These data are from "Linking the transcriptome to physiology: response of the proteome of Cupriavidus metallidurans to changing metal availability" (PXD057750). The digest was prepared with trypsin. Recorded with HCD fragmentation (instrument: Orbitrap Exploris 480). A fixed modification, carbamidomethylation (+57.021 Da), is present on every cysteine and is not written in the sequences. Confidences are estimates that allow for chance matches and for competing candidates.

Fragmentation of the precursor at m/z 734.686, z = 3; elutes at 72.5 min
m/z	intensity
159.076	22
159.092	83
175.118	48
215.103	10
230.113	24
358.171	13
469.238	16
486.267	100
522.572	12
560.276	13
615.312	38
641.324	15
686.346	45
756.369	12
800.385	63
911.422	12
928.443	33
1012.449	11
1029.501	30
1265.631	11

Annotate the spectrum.
175.12: y(1) +R | 486.27: y(4) +PVD | 615.31: y(5) +E | 686.35: y(6) +A | 800.39: y(7) +N | 928.44: y(8) +Q | 1029.50: y(9) +T | 159.08: b(2) +TG | 230.11: b(3) +A | 358.17: b(4) +Q | 560.28: b(6) +TT | 469.24: y(4)-NH3 | 911.42: y(8)-NH3 | 641.32: b(7)-H2O | 215.10: int. VD | 159.09: W immonium

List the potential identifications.
TGAQTTVDVNWTQNAEPVDR [99%]

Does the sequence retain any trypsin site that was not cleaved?
There are none.

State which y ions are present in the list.
y1, y4, y5, y6, y7, y8 and y9.

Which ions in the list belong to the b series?
b2, b3, b4 and b6.

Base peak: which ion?
Identity of m/z 486.267: y(4) - the last 4 residues (PVDR), charge 1+.